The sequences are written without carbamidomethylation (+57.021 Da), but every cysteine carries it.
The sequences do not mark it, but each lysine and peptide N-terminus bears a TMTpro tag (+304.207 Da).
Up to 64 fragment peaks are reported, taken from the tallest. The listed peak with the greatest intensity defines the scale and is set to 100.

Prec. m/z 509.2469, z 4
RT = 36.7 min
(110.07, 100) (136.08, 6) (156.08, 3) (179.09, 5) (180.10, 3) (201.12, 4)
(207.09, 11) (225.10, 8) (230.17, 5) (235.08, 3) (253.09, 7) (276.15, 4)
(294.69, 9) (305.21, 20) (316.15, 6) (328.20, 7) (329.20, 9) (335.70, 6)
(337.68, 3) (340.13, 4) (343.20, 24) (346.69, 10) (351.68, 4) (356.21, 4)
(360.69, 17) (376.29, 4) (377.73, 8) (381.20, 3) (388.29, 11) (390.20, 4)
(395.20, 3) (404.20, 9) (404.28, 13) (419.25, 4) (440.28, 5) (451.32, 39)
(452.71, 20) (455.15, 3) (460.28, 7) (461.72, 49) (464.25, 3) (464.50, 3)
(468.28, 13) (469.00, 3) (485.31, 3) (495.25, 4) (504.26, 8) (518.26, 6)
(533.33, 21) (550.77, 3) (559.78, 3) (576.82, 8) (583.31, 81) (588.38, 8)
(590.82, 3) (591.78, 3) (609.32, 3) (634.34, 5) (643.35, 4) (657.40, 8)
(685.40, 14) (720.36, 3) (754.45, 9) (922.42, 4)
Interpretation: YDHSDIM(+15.99)PS(+79.97)HK (0.99)
PTMs: oxidation on M7 and phosphorylation on S9 | Explained intensity: 68% | Bonds covered: 9 of 10 | Organism: Plasmodium falciparum | Measured neutral mass: 2032.958 Da | Residues the ladder does not order: P8-S9
Peak labels: {"451.32": "y1", "588.38": "y2", "294.69": "y2^2+", "468.28": "b1", "583.31": "b2", "720.36": "b3", "360.69": "b3^2+", "404.20": "b4^2+", "922.42": "b5", "461.72": "b5^2+", "518.26": "b6^2+", "591.78": "b7^2+", "657.40": "y3-H3PO4", "329.20": "y3-H3PO4^2+", "754.45": "y4-H3PO4", "377.73": "y4-H3PO4^2+", "351.68": "b3-H2O^2+", "395.20": "b4-H2O^2+", "452.71": "b5-H2O^2+", "440.28": "a1", "207.09": "internal HS-H2O", "225.10": "internal HS", "253.09": "internal DH", "316.15": "internal SDI", "340.13": "internal DHS", "455.15": "internal DHSD", "110.07": "imm(H)", "136.08": "imm(Y)", "305.21": "cleaved tag"}

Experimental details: Material from Plasmodium falciparum 3D7 was analysed. The study examines how stimulation loop phosphorylation (T695) and cGMP binding regulate the Plasmodium falciparum cGMP-dependent protein kinase PKG during egress. Schizonts from a PKG-GFP control line and rapamycin-treated T695A and T695E mutant lines were synchronised with compound 2, released for 15 minutes, and profiled by TMTpro 18-plex phosphoproteomics. All conditions are mixed in each run. Experimental condition: strain: 3D7; material: schizonts; treatment: compound 2 for 2 h then washout for 15 min; extract: phosphopeptides (SMOAC TiO2 and Fe-NTA), high pH reversed-phase fraction; tmt mix: PKG-GFP control, pkg T695A and pkg T695E lines (rapamycin treated), 3 biological x 2 technical replicates; fraction: 4. The proteins had been digested by trypsin. Fragmentation: HCD; instrument: Orbitrap Eclipse.